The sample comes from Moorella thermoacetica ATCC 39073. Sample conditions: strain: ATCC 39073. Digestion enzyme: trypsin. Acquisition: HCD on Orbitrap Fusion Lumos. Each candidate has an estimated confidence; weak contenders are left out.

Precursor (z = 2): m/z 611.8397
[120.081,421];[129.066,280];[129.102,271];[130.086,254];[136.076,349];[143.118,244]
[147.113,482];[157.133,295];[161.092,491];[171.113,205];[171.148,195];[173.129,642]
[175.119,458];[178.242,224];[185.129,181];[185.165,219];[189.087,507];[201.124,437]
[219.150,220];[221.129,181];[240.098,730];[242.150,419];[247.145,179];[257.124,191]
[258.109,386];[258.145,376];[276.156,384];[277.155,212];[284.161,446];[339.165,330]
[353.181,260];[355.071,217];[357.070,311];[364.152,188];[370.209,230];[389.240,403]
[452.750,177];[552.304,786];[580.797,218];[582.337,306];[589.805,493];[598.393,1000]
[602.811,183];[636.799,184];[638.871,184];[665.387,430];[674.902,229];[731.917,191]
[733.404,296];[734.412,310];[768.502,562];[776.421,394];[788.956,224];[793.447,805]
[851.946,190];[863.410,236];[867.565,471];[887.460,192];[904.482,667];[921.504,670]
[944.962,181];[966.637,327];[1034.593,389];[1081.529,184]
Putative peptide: TSLQQIYLEK [leaning, 75%] or TSLQQLYLEK [doubtful, 20%]
These differ only by I and L, which have the same mass.
Observed mass: 1221.665 Da
Peak assignments, assuming the first: 147.113 -> y1; 276.156 -> y2; 389.240 -> y3; 552.304 -> y4; 665.387 -> y5; 793.447 -> y6; 921.504 -> y7; 1034.593 -> y8; 189.087 -> b2; 129.102 -> y1-H2O; 130.086 -> y1-NH3; 258.145 -> y2-H2O; 776.421 -> y6-NH3; 904.482 -> y7-NH3; 284.161 -> b3-H2O; 161.092 -> a2; 370.209 -> internal LQQ; 136.076 -> imm(Y)